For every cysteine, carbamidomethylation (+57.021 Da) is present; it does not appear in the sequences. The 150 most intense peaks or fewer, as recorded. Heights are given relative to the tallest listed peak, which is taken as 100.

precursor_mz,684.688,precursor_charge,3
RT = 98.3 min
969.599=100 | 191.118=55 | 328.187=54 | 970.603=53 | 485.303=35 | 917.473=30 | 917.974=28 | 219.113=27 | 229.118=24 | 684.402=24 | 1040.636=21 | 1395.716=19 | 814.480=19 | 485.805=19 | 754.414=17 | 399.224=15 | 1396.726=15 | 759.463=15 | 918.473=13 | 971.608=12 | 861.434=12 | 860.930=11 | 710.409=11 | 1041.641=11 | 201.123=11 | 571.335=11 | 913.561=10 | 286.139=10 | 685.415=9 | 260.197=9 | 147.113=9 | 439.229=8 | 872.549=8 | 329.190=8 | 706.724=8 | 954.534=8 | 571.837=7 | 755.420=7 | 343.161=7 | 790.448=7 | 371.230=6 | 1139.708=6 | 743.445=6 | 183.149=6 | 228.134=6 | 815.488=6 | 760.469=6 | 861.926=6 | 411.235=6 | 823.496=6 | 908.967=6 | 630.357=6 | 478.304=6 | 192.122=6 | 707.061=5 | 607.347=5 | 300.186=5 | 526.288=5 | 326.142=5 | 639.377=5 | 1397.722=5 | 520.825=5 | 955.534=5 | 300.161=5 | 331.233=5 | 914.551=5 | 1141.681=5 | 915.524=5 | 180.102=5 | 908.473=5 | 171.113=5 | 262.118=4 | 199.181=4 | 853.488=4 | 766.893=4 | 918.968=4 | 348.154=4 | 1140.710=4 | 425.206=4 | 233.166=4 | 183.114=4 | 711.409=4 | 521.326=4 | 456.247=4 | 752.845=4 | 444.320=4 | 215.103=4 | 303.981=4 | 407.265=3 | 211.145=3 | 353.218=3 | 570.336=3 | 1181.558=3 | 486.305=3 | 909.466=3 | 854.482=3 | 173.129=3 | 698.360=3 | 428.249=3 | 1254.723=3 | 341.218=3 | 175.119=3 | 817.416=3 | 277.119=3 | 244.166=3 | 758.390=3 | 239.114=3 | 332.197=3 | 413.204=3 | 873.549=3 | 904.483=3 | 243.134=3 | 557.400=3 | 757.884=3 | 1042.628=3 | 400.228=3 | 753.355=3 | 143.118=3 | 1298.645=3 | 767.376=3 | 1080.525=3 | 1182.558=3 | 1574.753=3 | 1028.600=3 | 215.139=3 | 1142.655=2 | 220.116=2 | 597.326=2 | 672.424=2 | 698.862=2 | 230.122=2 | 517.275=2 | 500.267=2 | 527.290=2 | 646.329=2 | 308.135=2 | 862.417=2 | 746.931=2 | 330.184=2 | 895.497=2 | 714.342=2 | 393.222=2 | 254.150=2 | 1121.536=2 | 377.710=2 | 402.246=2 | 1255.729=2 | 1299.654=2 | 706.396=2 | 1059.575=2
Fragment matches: 147.113 -> y1; 260.197 -> y2; 407.265 -> y3; 478.304 -> y4; 607.347 -> y5; 754.414 -> y6; 377.710 -> y6^2+; 853.488 -> y7; 954.534 -> y8; 1395.716 -> y12; 698.360 -> y12^2+; 766.893 -> y13^2+; 817.416 -> y14^2+; 860.930 -> y15^2+; 917.473 -> y16^2+; 219.113 -> b2; 332.197 -> b3; 1298.645 -> b12; 1574.753 -> b14; 757.884 -> y13-H2O^2+; 908.473 -> y16-H2O^2+; 908.967 -> y16-NH3^2+; 1080.525 -> b10-H2O; 1181.558 -> b11-H2O; 191.118 -> a2; 348.154 -> int FEA; 439.229 -> int LSTH; 192.122 -> a2 13C; 220.116 -> b2 13C; 698.862 -> y12^2+ 13C; 755.420 -> y6 13C; 758.390 -> y13-H2O^2+ 13C; 861.434 -> y15^2+ 13C; 909.466 -> y16-NH3^2+ 13C; 917.974 -> y16^2+ 13C; 918.473 -> y16^2+ 13C2; 918.968 -> y16^2+ 13C3; 955.534 -> y8 13C; 1182.558 -> b11-H2O 13C; 1299.654 -> b12 13C; 1396.726 -> y12 13C; 1397.722 -> y12 13C2
Best hit: AFLSTHPNTETVFEAFLK
Posterior probability: 99%
Mods: none
Elemental formula: C96H142N22O28
Cleavages seen: 13 of 17
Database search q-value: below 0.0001
Protein: non-specific serine/threonine protein kinase (TP53RK, A0AAA9TU86)
Protein positions: 206-223
Protein's organism: Bos taurus
Measured neutral mass: 2051.042 Da
Order taken from the database: A1-F2, P7-E10
Probably co-isolated: LDNLVAILDINR [z=2] - 175.119 -> y1; 229.118 -> b2; 343.161 -> b3; 402.246 -> y3; 456.247 -> b4; 517.275 -> y4; 630.357 -> y5; 743.445 -> y6; 814.480 -> y7

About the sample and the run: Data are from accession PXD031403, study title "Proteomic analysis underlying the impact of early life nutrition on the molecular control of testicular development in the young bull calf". This sample is of Bos taurus origin. The sample: material: testes parenchyma. The protein sample was treated with trypsin for digestion. Mass spectrometer: Q Exactive. Fragmentation method: HCD.